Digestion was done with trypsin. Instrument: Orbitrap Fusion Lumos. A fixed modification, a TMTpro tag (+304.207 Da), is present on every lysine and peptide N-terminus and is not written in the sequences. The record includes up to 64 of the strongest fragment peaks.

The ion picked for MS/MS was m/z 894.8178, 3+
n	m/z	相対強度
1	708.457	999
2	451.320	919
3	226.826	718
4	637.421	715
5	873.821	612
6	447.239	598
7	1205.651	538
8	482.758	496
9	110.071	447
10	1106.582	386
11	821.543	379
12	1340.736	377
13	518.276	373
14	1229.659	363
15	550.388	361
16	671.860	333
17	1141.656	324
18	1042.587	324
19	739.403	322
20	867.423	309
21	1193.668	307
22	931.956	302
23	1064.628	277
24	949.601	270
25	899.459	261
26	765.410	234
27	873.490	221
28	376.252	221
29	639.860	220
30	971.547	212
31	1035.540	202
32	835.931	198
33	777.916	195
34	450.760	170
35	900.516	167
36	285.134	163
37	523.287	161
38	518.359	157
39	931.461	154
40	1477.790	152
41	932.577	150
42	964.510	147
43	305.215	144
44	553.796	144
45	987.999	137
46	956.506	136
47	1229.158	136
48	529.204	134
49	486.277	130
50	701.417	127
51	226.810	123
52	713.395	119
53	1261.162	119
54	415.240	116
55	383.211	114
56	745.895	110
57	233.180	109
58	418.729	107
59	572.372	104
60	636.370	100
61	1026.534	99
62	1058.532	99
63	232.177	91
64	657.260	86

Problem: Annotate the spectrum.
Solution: 451.32 -> y1+, 550.39 -> y2+, 637.42 -> y3+, 708.46 -> y4+, 821.54 -> y5+, 949.60 -> y6+, 1064.63 -> y7+, 1193.67 -> y8+, 1340.74 -> y9+, 1477.79 -> y10+, 739.40 -> y10++, 376.25 -> b1+, 523.29 -> b2+, 636.37 -> b3+, 765.41 -> b4+, 964.51 -> b7+, 1035.54 -> b8+, 1106.58 -> b9+, 1205.65 -> b10+, 671.86 -> b11++, 867.42 -> b14++, 931.46 -> b15++, 988.00 -> b16++, 932.58 -> y6-NH3+, 572.37 -> b3-CH4SO+, 701.42 -> b4-CH4SO+, 900.52 -> b7-CH4SO+, 971.55 -> b8-CH4SO+, 1042.59 -> b9-CH4SO+, 1141.66 -> b10-CH4SO+, 873.49 -> p-CH4SO+++, 285.13 -> int HF, 529.20 -> int HFED, 110.07 -> H immonium, 305.22 -> cleaved tag, 873.82 -> p-CH4SO+++ 13C, 931.96 -> b15++ 13C

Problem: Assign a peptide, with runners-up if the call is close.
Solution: AM[+15.9949]IEAGAAAVHFEDQLASVK
How sure: 90%
Close rivals: SMIEAGAAAVHFEDQLASVK (prob. 5%)
The fragments do not clearly separate these candidates.

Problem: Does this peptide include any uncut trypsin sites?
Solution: There are none.

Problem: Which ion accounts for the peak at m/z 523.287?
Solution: m/z 523.287 is due to b2+, that is, the first 2 residues (AM), charge 1+.